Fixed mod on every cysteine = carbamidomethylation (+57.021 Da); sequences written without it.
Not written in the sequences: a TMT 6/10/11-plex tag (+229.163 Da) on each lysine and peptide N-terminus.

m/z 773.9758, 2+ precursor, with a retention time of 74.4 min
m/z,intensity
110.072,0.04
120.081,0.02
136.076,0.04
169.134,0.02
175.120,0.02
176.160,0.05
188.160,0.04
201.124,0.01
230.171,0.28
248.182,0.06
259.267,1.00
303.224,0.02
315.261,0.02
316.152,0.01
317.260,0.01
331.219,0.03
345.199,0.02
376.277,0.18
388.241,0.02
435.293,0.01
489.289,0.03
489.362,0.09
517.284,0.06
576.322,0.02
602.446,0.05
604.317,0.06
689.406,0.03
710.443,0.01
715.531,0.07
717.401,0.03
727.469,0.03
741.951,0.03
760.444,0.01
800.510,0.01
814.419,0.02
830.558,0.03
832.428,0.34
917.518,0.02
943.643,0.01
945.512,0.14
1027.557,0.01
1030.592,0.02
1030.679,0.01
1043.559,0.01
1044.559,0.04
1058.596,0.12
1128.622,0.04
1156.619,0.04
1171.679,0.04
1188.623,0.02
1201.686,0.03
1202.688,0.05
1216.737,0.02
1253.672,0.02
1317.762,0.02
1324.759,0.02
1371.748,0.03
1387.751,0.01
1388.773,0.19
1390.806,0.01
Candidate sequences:
- TGESLDLLIK 99%
Mods: only the fixed ones
Chemical formula: C64[13C]8H125N13[15N]2O21
Calculated mass: 1545.9384 Da
Bonds covered: 9 of 9
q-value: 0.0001
Protein's organism: Bacillus subtilis
Neutral mass: 1545.937 Da
Assignments: {"y1": 376.28, "y2": 489.36, "y3": 602.45, "y4": 715.53, "y5": 830.56, "y6": 943.64, "y7": 1030.68, "y9": 1216.74, "b1": 331.22, "b2": 388.24, "b3": 517.28, "b4": 604.32, "b5": 717.40, "b6": 832.43, "b7": 945.51, "b8": 1058.60, "b9": 1171.68, "b6-H2O": 814.42, "a1": 303.22, "a3": 489.29, "a4": 576.32, "a5": 689.41, "a7": 917.52, "internal SLD": 316.15, "tag ion": 230.17}

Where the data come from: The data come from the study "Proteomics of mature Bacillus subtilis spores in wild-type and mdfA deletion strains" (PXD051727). Sample source (organism): Bacillus subtilis PY79. The sample: strain: PY79; material: mature spores; extract: high pH reversed-phase peptide fraction; fraction: 4. Digestion enzyme: trypsin. Instrument | Orbitrap Fusion.